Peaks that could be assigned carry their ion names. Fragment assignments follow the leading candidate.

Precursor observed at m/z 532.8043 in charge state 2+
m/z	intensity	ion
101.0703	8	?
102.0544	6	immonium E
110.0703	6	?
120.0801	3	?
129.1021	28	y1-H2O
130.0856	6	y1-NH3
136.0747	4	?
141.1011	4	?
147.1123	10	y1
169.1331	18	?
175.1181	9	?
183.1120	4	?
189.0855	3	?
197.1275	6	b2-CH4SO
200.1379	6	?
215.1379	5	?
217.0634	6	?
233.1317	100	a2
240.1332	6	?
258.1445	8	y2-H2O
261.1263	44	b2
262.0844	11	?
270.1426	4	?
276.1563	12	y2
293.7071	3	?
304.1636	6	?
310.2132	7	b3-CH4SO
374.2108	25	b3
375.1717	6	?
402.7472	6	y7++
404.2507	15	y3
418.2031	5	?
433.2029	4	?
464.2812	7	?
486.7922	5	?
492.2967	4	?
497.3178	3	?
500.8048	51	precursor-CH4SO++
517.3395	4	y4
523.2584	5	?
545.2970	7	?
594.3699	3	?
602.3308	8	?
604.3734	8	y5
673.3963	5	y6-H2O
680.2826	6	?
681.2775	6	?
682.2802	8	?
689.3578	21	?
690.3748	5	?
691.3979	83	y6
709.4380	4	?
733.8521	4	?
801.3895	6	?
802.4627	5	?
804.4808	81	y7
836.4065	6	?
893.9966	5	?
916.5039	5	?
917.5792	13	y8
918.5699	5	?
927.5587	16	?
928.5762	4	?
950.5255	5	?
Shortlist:
1. M[Oxidation]LISSIKEK (prob. 99%)
Modified residues: oxidation on M1 | Formula: C46H85N11O15S | Calculated mass: 1063.5947 Da | Error: -0.6 ppm | Intensity explained: 65% | Cleavages seen: 8 of 8 | Protein's organism: Homo sapiens | Precursor neutral mass: 1063.594 Da

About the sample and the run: Biological source: Homo sapiens. Proteolysis: trypsin. These are HCD spectra.